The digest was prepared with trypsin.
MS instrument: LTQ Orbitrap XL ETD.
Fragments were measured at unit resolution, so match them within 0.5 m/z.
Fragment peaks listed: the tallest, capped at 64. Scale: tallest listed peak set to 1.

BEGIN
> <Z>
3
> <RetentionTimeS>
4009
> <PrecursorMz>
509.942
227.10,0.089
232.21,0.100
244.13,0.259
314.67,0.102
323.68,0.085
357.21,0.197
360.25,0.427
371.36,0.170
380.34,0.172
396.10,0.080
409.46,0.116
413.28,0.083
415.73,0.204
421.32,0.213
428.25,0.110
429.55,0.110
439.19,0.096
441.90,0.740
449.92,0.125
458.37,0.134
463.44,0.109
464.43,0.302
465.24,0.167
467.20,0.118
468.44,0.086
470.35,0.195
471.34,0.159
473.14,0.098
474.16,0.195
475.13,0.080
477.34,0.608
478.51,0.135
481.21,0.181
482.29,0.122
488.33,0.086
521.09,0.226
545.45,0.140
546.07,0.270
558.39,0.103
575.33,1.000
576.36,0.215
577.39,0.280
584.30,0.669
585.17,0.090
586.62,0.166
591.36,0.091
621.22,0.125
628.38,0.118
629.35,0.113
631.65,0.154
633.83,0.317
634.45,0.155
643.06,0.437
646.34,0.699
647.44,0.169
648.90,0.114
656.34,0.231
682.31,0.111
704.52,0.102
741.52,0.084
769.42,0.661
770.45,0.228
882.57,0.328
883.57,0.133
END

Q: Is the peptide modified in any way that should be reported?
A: None to report.

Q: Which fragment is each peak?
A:
mz,ion
227.10,b2-17
232.21,y2
244.13,b2
357.21,b3
360.25,y3
380.34,y7^2
441.90,b8^2
470.35,b4 or y4-18
477.34,b9^2
488.33,y4
575.33,y5
576.36,y5 M+1
586.62,y11^2
628.38,y6-18 or a6
643.06,y12^2
646.34,y6
647.44,y6 M+1
648.90,b12^2
656.34,b6
769.42,b7
770.45,b7 M+1
882.57,b8
883.57,b8 M+1

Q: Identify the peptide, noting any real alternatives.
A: DQLLDALLASQQGR
Certainty: 0.99
Also possible: none found

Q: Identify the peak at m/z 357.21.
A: m/z 357.21 is identified as b3, representing the first 3 residues (DQL), charge 1+.